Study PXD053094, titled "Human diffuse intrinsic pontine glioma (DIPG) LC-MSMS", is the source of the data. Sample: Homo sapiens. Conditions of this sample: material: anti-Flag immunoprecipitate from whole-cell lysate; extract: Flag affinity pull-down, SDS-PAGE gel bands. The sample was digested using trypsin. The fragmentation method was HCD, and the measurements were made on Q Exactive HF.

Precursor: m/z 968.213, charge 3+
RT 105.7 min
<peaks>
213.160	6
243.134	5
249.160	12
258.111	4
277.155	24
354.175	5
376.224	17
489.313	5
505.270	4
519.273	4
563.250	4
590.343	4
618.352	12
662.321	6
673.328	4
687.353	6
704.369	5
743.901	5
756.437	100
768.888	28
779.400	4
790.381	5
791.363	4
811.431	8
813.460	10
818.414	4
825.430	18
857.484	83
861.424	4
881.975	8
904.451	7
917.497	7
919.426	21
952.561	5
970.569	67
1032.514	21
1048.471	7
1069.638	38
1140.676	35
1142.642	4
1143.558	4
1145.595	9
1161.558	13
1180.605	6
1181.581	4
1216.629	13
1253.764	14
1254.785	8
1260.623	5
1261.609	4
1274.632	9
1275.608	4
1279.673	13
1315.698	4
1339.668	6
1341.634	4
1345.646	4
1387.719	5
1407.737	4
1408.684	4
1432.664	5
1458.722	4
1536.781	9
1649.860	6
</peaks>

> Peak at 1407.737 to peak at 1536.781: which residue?
The gap equals 129.044 and corresponds to glutamate (E), which has a residue mass of 129.043.

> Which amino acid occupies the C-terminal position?
R, that is, arginine.

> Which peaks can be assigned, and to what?
756.44 y7, 857.48 y8, 970.57 y9, 1069.64 y10, 1140.68 y11, 1253.76 y12, 277.16 b2, 376.22 b3, 489.31 b4, 618.35 b5, 1180.61 b11, 1279.67 b12, 1407.74 b13, 704.37 b13^2, 1536.78 b14, 768.89 b14^2, 1649.86 b15, 825.43 b15^2, 881.98 b16^2, 917.50 b17^2, 952.56 y9-18, 249.16 a2, 213.16 int(LV), 243.13 int(LE), 258.11 int(QE)

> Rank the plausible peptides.
YLVLEPDAHAAVQELLAVLTPVTNVAR (very strong)

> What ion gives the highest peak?
The ion at m/z 756.437 is y7, corresponding to the last 7 residues (PVTNVAR), charge 1+.

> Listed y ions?
y7, y8, y9, y10, y11 and y12.

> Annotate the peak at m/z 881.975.
The signal at m/z 881.975 is annotated b16^2: the first 16 residues (YLVLEPDAHAAVQELL), charge 2+.